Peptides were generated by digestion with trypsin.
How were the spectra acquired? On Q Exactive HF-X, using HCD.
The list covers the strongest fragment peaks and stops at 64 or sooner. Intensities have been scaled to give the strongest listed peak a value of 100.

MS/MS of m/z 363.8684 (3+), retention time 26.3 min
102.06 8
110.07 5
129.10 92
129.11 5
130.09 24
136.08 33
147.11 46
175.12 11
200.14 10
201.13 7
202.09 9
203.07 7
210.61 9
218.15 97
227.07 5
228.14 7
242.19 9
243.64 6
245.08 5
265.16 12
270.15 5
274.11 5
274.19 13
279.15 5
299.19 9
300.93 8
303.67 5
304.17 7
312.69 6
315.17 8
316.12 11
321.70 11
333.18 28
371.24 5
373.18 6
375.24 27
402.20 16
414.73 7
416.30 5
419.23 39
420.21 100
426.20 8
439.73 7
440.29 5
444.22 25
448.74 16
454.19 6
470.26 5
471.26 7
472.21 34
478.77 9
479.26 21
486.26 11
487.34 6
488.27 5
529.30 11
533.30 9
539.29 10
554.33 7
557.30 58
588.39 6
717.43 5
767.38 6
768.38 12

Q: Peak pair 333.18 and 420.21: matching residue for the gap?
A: Spacing 87.03 -> serine (S), residue mass 87.03.

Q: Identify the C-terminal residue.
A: K (lysine).

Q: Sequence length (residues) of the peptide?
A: Length: 10 residues.

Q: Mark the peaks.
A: 147.11 y1, 218.15 y2, 333.18 y3, 420.21 y4, 210.61 y4++, 533.30 y5, 242.19 b2, 371.24 b3, 486.26 b4, 243.64 b4++, 557.30 b5, 279.15 b5++, 129.10 y1-H2O, 130.09 y1-NH3, 200.14 y2-H2O, 201.13 y2-NH3, 315.17 y3-H2O, 402.20 y4-H2O, 539.29 b5-H2O, 270.15 b5-H2O++, 529.30 a5, 203.07 internal SN[Deamidated], 227.07 internal ED-H2O, 245.08 internal ED, 274.11 internal SN[Deamidated]A, 316.12 internal EDA, 373.18 internal KED, 444.22 internal KEDA, 102.06 E immonium

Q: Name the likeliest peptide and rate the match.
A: LKEDAISN[Deamidated]AK
Confidence in the match: 0.99

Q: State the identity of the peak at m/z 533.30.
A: The m/z 533.30 peak is y5, meaning the last 5 residues (ISNAK), charge 1+.

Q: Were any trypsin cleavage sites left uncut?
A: 1: after K2.

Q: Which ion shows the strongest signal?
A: m/z 420.21: y4, the last 4 residues (SNAK), charge 1+.

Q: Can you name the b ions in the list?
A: b2, b3, b4 and b5.